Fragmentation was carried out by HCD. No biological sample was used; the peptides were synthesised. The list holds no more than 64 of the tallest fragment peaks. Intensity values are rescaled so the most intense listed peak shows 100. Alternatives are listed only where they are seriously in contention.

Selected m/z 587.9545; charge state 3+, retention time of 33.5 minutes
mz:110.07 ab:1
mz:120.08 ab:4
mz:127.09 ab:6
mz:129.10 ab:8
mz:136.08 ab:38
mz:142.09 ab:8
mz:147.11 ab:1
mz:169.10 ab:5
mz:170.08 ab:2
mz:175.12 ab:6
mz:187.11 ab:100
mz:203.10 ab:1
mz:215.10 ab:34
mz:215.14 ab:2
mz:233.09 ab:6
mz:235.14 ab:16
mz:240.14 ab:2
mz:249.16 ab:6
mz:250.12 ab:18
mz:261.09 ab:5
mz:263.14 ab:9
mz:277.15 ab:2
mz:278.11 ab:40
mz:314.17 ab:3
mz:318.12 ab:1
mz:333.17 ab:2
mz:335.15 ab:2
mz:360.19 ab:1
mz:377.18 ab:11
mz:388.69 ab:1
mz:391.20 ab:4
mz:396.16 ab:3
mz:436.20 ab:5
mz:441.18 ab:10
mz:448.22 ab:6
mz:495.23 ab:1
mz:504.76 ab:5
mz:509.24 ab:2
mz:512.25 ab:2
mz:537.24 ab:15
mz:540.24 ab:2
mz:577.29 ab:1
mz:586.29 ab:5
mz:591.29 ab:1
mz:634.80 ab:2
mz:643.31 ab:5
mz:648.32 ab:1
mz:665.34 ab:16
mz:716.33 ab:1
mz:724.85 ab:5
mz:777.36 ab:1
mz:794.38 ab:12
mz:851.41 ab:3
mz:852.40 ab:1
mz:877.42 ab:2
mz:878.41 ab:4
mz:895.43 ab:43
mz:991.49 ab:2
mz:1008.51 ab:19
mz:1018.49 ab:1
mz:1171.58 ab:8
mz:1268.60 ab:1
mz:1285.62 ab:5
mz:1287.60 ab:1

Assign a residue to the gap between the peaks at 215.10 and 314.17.
The distance between the peaks is 99.07, which fits the residue mass of valine (V), 99.07.

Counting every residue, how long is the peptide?
The peptide is 14 residues long.

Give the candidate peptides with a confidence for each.
DVVYNYITEKTTC[Carbamidomethyl]R
Est. probability: 99%

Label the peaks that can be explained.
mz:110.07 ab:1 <?>
mz:120.08 ab:4 <?>
mz:127.09 ab:6 <?>
mz:129.10 ab:8 <?>
mz:136.08 ab:38 <Imm-Y>
mz:142.09 ab:8 <?>
mz:147.11 ab:1 <?>
mz:169.10 ab:5 <?>
mz:170.08 ab:2 <?>
mz:175.12 ab:6 <y1>
mz:187.11 ab:100 <a2>
mz:203.10 ab:1 <int TT>
mz:215.10 ab:34 <b2>
mz:215.14 ab:2 <int IT>
mz:233.09 ab:6 <?>
mz:235.14 ab:16 <int VY-CO>
mz:240.14 ab:2 <?>
mz:249.16 ab:6 <int YI-CO>
mz:250.12 ab:18 <int YN-CO>
mz:261.09 ab:5 <?>
mz:263.14 ab:9 <int VY>
mz:277.15 ab:2 <int YI>
mz:278.11 ab:40 <int YN>
mz:314.17 ab:3 <b3>
mz:318.12 ab:1 <y2-NH3>
mz:333.17 ab:2 <y5 2+>
mz:335.15 ab:2 <y2>
mz:360.19 ab:1 <?>
mz:377.18 ab:11 <int VYN>
mz:388.69 ab:1 <y6-H2O 2+>
mz:391.20 ab:4 <int NYI>
mz:396.16 ab:3 <?>
mz:436.20 ab:5 <y3>
mz:441.18 ab:10 <int YNY>
mz:448.22 ab:6 <y7 2+>
mz:495.23 ab:1 <?>
mz:504.76 ab:5 <y8 2+>
mz:509.24 ab:2 <?>
mz:512.25 ab:2 <?>
mz:537.24 ab:15 <y4>
mz:540.24 ab:2 <int VYNY>
mz:577.29 ab:1 <y9-H2O 2+>
mz:586.29 ab:5 <y9 2+>
mz:591.29 ab:1 <?>
mz:634.80 ab:2 <y10-NH3 2+>
mz:643.31 ab:5 <y10 2+>
mz:648.32 ab:1 <?>
mz:665.34 ab:16 <y5>
mz:716.33 ab:1 <y11-NH3 2+>
mz:724.85 ab:5 <y11 2+>
mz:777.36 ab:1 <y6-NH3>
mz:794.38 ab:12 <y6>
mz:851.41 ab:3 <?>
mz:852.40 ab:1 <?>
mz:877.42 ab:2 <y7-H2O>
mz:878.41 ab:4 <y7-NH3>
mz:895.43 ab:43 <y7>
mz:991.49 ab:2 <y8-NH3>
mz:1008.51 ab:19 <y8>
mz:1018.49 ab:1 <?>
mz:1171.58 ab:8 <y9>
mz:1268.60 ab:1 <y10-NH3>
mz:1285.62 ab:5 <y10>
mz:1287.60 ab:1 <?>

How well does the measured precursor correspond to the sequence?
The m/z should be 587.9541 in theory, so the error is +0.8 ppm.